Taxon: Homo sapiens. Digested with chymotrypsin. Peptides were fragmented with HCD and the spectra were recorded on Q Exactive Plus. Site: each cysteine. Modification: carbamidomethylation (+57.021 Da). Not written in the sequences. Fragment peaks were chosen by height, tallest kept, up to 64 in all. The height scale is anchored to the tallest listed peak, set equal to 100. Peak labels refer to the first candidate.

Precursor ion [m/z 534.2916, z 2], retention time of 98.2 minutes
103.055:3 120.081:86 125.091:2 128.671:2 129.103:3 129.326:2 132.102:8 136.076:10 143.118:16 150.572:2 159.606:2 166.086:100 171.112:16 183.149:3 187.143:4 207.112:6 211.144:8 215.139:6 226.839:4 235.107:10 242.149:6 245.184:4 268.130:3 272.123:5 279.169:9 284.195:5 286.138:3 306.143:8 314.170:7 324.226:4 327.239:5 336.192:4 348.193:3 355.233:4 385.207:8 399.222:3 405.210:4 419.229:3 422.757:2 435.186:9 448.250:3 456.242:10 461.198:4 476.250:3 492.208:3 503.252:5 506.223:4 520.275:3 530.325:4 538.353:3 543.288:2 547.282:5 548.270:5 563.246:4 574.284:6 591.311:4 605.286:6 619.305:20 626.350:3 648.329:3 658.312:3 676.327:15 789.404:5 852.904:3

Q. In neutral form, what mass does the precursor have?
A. 1066.569 Da, obtained as 2 × (m/z − 1.00728).

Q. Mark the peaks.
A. 166.086 y1 +F, 279.169 y2 +L, 336.192 y3 +G, 235.107 b2 +YA, 306.143 b3 +A, 435.186 b4 +E, 548.270 b5 +I, 619.305 b6 +A, 789.404 b8 +IG, 207.112 a2, 520.275 a5, 591.311 a6, 143.118 int IG-CO, 171.112 int IG, 242.149 int AIG, 272.123 int AAE, 284.195 int IGL, 314.170 int AEI, 355.233 int IAIG, 385.207 int AAEI, 120.081 imm F, 136.076 imm Y

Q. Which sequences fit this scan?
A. {"YAAEIAIGLF": "99%"}

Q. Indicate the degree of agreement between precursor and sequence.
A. That is an error of -1.2 ppm, since the calculated m/z is 534.2922.

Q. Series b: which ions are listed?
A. b2, b3, b4, b5, b6 and b8.

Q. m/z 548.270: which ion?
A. You are looking at b5 at m/z 548.270, which corresponds to the first 5 residues (YAAEI), charge 1+.